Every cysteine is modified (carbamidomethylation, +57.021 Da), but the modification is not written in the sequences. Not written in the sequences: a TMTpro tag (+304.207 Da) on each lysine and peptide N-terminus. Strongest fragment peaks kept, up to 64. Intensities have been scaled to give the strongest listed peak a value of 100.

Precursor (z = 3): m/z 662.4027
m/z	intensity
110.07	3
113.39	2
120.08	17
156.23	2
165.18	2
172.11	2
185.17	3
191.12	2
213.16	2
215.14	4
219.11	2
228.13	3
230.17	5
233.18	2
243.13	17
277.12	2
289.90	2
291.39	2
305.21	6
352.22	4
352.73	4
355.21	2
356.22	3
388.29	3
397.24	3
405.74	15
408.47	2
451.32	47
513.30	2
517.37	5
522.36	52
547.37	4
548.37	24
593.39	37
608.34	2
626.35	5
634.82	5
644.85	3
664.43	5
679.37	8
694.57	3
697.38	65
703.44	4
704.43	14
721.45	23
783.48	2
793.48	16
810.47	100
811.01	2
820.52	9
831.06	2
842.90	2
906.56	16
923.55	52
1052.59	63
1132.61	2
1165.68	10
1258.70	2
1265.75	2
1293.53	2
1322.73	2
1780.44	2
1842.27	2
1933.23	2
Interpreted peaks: b5 (810.47) | b4 (697.38) | b7 (1052.59) | b6 (923.55) | y2 (522.36) | y1 (451.32) | y3 (593.39) | y4 (721.45) | internal-LE (243.13) | imm(F) (120.08) | y4-NH3 (704.43) | b8 (1165.68) | y5 (820.52) | b4-H2O (679.37) | whole tag (305.21) | b3 (626.35) | internal-LE-CO (215.14) | y4-H2O (703.44) | internal-VQ (228.13) | internal-LV-CO (185.17) | internal-LLE (356.22) | b3-H2O (608.34) | internal-LV (213.16)
Top candidate: SFSALLELVQAAK (0.99)
Mass error: +0.4 ppm
Explained intensity: 77%
Bond coverage: 10 of 12
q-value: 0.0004
Protein: Conserved oligomeric Golgi complex subunit 2 (COG2, A0A9F2MXH1)

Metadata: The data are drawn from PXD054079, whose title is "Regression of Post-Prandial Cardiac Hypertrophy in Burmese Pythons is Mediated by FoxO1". Organism: Python bivittatus. Enzyme used for proteolysis: trypsin. The peptides were measured on Q Exactive HF-X. Fragment m/z values are singly charged equivalents where a charge could be assigned, and as recorded otherwise.